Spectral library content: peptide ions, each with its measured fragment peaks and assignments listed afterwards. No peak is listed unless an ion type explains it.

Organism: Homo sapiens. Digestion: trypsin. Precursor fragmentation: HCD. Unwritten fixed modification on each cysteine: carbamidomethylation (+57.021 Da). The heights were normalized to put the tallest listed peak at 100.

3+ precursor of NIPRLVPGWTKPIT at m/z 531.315
102.055 , 17 = y1-H2O
120.066 , 9 = y1
159.091 , 31 = imm. W
200.139 , 100 = a2
228.134 , 16 = b2
330.202 , 32 = y3
341.161 , 7 = internal PGW
442.208 , 9 = internal PGWT
450.252 , 17 = y8^2
466.313 , 25 = internal PRLV
570.305 , 12 = internal PGWTK
594.374 , 11 = b5
665.446 , 17 = a6
682.905 , 28 = y12^2
693.440 , 27 = b6
802.446 , 9 = y7
847.515 , 7 = b8
899.499 , 10 = y8
Certainty: 0.99